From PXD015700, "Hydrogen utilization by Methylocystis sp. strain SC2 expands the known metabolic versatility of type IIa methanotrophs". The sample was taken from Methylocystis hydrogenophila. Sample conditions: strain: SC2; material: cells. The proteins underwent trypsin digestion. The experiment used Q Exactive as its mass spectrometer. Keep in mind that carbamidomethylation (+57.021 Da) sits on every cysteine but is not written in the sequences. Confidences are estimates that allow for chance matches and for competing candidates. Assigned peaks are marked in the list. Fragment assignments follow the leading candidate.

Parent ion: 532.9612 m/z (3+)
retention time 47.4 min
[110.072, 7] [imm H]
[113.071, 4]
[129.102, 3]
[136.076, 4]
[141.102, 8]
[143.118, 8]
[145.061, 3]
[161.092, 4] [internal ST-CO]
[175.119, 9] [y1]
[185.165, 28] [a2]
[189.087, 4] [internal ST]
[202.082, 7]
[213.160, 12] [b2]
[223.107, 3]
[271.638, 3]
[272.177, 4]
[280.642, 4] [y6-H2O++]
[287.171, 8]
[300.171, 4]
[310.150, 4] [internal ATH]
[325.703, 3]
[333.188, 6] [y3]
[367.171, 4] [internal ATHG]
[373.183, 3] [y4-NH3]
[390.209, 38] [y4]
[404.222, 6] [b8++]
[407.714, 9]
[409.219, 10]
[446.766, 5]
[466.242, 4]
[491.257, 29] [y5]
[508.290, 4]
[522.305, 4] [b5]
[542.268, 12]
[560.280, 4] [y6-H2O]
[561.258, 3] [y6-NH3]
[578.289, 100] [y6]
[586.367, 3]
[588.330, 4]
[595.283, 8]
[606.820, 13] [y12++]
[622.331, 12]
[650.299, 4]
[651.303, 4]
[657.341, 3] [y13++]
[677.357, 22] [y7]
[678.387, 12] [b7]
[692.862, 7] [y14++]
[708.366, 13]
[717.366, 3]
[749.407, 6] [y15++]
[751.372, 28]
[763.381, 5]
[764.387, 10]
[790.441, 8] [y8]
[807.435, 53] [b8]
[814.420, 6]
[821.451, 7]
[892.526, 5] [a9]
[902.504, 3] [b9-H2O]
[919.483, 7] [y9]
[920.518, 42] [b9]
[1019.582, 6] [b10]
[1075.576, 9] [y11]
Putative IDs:
#1 VLATHGVELVSTGGTR, 99%
Mods: none
Calculated monoisotopic mass: 1595.8631 Da
Mass error: -0.8 ppm
Cleavages seen: 13 of 15
From protein: Bifunctional purine biosynthesis protein PurH (purH, A0ABX6ELY2)
Order not fixed by the main ion series: G6-V7, G14-T15